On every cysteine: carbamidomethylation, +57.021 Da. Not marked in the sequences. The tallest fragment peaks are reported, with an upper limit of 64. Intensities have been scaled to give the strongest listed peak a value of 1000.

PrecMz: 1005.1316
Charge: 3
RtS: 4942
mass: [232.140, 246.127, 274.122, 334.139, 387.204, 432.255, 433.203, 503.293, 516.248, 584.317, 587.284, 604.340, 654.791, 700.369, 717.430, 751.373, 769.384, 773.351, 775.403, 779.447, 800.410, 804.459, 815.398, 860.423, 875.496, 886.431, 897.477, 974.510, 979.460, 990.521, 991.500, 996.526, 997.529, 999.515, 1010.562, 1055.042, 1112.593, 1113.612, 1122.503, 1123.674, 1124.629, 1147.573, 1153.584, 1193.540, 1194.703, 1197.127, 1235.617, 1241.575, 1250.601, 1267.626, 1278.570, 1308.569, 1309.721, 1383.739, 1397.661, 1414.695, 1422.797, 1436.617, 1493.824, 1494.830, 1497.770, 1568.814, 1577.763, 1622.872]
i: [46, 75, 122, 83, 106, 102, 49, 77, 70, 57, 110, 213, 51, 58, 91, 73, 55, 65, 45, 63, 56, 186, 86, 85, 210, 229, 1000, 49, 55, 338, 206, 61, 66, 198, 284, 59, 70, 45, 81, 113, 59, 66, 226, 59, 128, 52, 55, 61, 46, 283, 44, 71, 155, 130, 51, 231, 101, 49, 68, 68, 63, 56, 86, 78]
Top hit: VGGNKQFEMMADQYFNYDASITASLGR [confident, 99%]
Elemental formula: C131H197N35O43S2
Theoretical neutral mass: 3012.3746 Da
Precursor error: -0.5 ppm
Share of listed intensity explained: 36%
Bonds covered: 17 of 26
Source protein: Chitin-binding type-2 domain-containing protein (100122740, A0A7M7HDI1)
Residues: 310-336
Peak assignments: 232.140 y2 | 432.255 y4 | 503.293 y5 | 584.317 b6 | 604.340 y6 | 654.791 b12++ | 717.430 y7 | 804.459 y8 | 860.423 b8 | 875.496 y9 | 990.521 y10 | 1122.503 b10 | 1153.584 y11 | 1193.540 b11 | 1250.601 y12-NH3 | 1267.626 y12 | 1308.569 b12 | 1397.661 y13-NH3 | 1414.695 y13 | 1436.617 b13 | 1577.763 y14
Probable co-eluting peptide: CLIEALDAILPPSRPTDK [z=2] - 274.122 b2 | 387.204 b3 | 516.248 b4 | 587.284 b5 | 700.369 b6 | 815.398 b7 | 886.431 b8 | 897.477 y8 | 999.515 b9 | 1010.562 y9 | 1422.797 y13 | 1493.824 y14 | 1622.872 y15

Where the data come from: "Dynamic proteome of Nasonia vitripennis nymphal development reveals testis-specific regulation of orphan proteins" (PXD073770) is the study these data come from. Organism: Nasonia vitripennis. The proteins underwent trypsin digestion. Source instrument: Q Exactive HF.